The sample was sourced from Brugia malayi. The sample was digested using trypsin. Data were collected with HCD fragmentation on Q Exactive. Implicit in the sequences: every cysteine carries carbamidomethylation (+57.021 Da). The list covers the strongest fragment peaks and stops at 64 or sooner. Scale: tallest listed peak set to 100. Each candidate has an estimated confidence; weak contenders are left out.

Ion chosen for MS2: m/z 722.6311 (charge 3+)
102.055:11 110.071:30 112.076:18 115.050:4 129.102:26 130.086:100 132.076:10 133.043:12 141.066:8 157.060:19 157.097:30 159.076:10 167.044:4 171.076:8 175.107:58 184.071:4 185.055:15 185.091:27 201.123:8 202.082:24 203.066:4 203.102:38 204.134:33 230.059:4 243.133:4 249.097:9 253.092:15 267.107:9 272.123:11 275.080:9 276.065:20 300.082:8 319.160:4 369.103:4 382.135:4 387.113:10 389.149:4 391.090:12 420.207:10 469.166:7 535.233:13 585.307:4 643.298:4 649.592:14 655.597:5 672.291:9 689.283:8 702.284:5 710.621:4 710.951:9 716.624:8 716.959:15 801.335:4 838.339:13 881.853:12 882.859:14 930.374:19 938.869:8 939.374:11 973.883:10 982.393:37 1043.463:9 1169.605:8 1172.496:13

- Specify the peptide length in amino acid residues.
  It has 19 residues.

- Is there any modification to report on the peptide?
  Negative.

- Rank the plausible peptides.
  #1 TTSNSDCDIEIEEHDTDGK - 0.99

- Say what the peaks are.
  102.055 (Imm-E); 110.071 (Imm-H); 129.102 (y1-H2O); 130.086 (y1-NH3); 133.043 (Imm-C(cam)); 175.107 (a2); 184.071 (int(SN-H2O)); 185.055 (int(SD-H2O)); 185.091 (b2-H2O); 202.082 (int(SN)); 203.066 (int(SD)); 203.102 (b2); 204.134 (y2); 243.133 (int(IE)); 249.097 (int(EH-H2O)); 253.092 (int(HD)); 267.107 (int(EH)); 272.123 (b3-H2O); 276.065 (int(DC)); 319.160 (y3); 382.135 (int(EHD)); 389.149 (int(CDI)); 391.090 (int(DCD)); 420.207 (y4); 469.166 (int(HDTD)); 535.233 (y5); 643.298 (y11^2); 672.291 (y6); 716.624 (precursor-H2O^3); 716.959 (precursor-NH3^3); 801.335 (y7); 838.339 (y14^2); 881.853 (y15^2); 930.374 (y8); 938.869 (y16^2); 939.374 (y16^2 iso1); 973.883 (y17-NH3^2); 982.393 (y17^2); 1043.463 (y9); 1172.496 (y10)